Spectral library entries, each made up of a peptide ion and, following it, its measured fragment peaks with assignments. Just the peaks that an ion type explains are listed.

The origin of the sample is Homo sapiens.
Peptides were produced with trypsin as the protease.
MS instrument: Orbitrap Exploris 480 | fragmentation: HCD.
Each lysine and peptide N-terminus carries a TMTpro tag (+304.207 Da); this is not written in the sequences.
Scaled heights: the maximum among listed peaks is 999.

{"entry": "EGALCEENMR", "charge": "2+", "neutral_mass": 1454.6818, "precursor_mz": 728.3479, "peaks": [[112.087, 212, "imm. R-NH3"], [158.092, 242, "y1-NH3"], [175.119, 999, "y1"], [233.059, 77, "int CE"], [289.133, 143, "y2-NH3"], [305.214, 212, "tag ion"], [306.159, 217, "y2"], [403.176, 191, "y3-NH3"], [406.262, 102, "a1"], [420.202, 438, "y3"], [434.257, 263, "b1"], [491.279, 111, "b2"], [534.321, 75, "a3"], [549.244, 456, "y4"], [562.315, 352, "b3"], [675.399, 265, "b4"], [678.286, 123, "y5"], [778.408, 231, "b5"], [781.294, 120, "y6"], [894.379, 104, "y7"], [907.449, 122, "b6"], [1022.438, 575, "y9"]]}
Confidence: 0.99

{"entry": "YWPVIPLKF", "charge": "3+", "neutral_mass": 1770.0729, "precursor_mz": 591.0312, "peaks": [[120.081, 249, "imm. F"], [159.092, 299, "imm. W"], [183.149, 374, "int IP-CO"], [211.144, 177, "int IP"], [305.215, 364, "tag ion"], [440.284, 143, "a1"], [461.304, 93, "y5 2+"], [468.278, 794, "b1"], [598.389, 240, "y2"], [626.365, 128, "a2"], [654.357, 999, "b2"], [711.478, 94, "y3"], [808.526, 285, "y4"], [822.483, 97, "a4"], [850.478, 272, "b4"]]}
Confidence: 0.99

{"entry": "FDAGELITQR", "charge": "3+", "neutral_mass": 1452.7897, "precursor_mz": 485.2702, "peaks": [[120.081, 366, "imm. F"], [175.119, 492, "y1"], [187.071, 290, "int DA"], [286.151, 178, "y2-NH3"], [303.178, 145, "y2"], [305.215, 438, "tag ion"], [387.198, 138, "y3-NH3"], [404.225, 744, "y3"], [452.283, 141, "b1"], [517.309, 678, "y4"], [567.310, 999, "b2"], [630.392, 340, "y5"], [638.345, 146, "b3"], [695.368, 403, "b4"], [796.414, 145, "a5"], [824.410, 539, "b5"]]}
Confidence: 0.99

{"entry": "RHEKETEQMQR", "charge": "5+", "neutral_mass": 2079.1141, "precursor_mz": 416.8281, "peaks": [[110.071, 505, "imm. H"], [112.087, 265, "imm. R-NH3"], [158.092, 217, "y1-NH3"], [175.119, 999, "y1"], [231.162, 91, "b1 2+"], [286.151, 498, "y2-NH3"], [291.177, 102, "b2-NH3 2+"], [299.691, 237, "b2 2+"], [303.178, 789, "y2"], [305.215, 355, "tag ion"], [364.212, 169, "b3 2+"], [387.245, 201, "b4 3+"], [430.259, 267, "b5 3+"], [434.218, 598, "y3"], [461.317, 127, "b1"], [463.942, 97, "b6 3+"], [506.955, 133, "b7 3+"], [545.249, 389, "y4-NH3"], [562.276, 243, "y4"]]}
Confidence: 0.99